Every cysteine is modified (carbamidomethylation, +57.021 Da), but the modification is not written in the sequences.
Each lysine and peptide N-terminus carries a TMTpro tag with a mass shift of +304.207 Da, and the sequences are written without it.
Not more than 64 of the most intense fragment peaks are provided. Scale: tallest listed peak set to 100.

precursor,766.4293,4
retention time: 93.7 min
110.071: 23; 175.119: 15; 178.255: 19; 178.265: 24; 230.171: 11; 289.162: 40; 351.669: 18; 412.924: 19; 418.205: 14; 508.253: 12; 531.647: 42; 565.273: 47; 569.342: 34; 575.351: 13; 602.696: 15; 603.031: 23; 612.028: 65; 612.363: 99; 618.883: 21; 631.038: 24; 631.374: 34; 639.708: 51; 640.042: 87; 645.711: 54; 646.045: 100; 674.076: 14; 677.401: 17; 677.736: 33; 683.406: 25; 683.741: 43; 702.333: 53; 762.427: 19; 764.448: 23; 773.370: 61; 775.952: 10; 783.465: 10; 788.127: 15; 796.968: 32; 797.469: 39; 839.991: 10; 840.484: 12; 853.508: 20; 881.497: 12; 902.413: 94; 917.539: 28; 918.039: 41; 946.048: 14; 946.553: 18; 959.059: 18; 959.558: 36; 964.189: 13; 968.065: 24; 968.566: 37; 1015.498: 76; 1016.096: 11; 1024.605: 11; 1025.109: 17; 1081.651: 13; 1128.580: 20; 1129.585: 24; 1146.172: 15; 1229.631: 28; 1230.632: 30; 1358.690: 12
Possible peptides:
1. RVEKDLNELQTLIEAHFENR (99%)
Modifications: only the fixed ones; Theoretical neutral mass: 3061.6806 Da; Mass error: +2.5 ppm; Explained intensity: 71%; Cleavages seen: 13 of 19; Neutral mass: 3061.688 Da; Stretches of unproven order: R1-D5, L6-E8
Assigned peaks: 646.045 b11+++ isotope | 612.363 b10+++ isotope | 902.413 y7 | 1015.498 y8 | 612.028 b10+++ | 773.370 y6 | 645.711 b11+++ | 702.333 y5 | 565.273 y4 | 683.741 b12+++ isotope | 531.647 b8+++ | 918.039 b10++ isotope | 289.162 y2 | 797.469 b8++ isotope | 968.566 b11++ isotope | 959.558 b11-NH3++ | 569.342 b9+++ | 796.968 b8++ | 1230.632 y10 isotope | 917.539 b10++ | 1229.631 y10 | 683.406 b12+++ | 1129.585 y9 isotope | 968.065 b11++ | 110.071 imm(H) | 618.883 b5++ | 853.508 b9++ | 1128.580 y9 | 412.924 b5+++ | 959.059 b11-H2O++ | 351.669 y5++ | 1025.109 b12++ isotope | 175.119 y1 | 418.205 y3 | 508.253 y8++ | 1024.605 b12++ | 1016.096 b12-NH3++

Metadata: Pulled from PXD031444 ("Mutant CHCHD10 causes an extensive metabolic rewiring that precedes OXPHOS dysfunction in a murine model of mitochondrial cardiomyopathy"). The origin of the sample is Mus musculus. Conditions of this sample: material: heart. Peptides were generated by digestion with trypsin. Spectra were acquired by HCD fragmentation; the instrument was Orbitrap Fusion Lumos.